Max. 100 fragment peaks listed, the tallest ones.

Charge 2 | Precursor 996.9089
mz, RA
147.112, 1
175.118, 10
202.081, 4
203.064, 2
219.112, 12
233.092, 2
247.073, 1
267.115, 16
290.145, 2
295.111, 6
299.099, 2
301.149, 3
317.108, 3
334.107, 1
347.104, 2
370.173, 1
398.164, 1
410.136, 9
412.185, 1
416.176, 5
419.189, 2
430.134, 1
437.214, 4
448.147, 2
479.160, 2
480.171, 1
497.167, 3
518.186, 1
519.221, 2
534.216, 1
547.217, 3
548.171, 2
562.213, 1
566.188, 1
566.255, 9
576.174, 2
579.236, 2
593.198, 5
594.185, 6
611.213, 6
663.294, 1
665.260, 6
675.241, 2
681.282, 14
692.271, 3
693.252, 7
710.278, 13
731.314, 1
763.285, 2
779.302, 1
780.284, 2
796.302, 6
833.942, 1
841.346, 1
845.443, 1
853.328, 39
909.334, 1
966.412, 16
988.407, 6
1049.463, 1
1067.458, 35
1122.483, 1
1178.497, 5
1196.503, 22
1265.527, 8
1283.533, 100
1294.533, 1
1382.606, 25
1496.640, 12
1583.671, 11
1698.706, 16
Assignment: YMDSNVSETLGDDEFDR, probability 99%
Modified residues: none; Explained intensity: 88%; Measured neutral mass: 1991.803 Da; Residues whose order the peaks leave open: Y1-M2
Peak labels: {"175.118": "y1", "202.081": "internal-SN", "203.064": "internal-DS", "247.073": "internal-MD", "267.115": "a2", "290.145": "y2", "295.111": "b2", "299.099": "internal-DSN-18", "301.149": "internal-SNV", "317.108": "internal-DSN", "334.107": "internal-MDS", "410.136": "b3", "416.176": "internal-DSNV", "437.214": "y3", "448.147": "internal-MDSN", "479.160": "b4-18", "497.167": "b4", "566.255": "y4", "593.198": "b5-18", "594.185": "b5-17", "611.213": "b5", "681.282": "y5", "692.271": "b6-18", "693.252": "b6-17", "710.278": "b6", "779.302": "b7-18", "780.284": "b7-17", "796.302": "y6", "841.346": "y15-17^2", "853.328": "y7", "909.334": "b8-17", "966.412": "y8", "1067.458": "y9", "1122.483": "b10-18", "1178.497": "y10-18", "1196.503": "y10", "1265.527": "y11-18", "1283.533": "y11", "1294.533": "b12-18", "1382.606": "y12", "1496.640": "y13", "1583.671": "y14", "1698.706": "y15"}

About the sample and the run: Source species: Arabidopsis thaliana. Digested with trypsin. Data acquired on Q Exactive.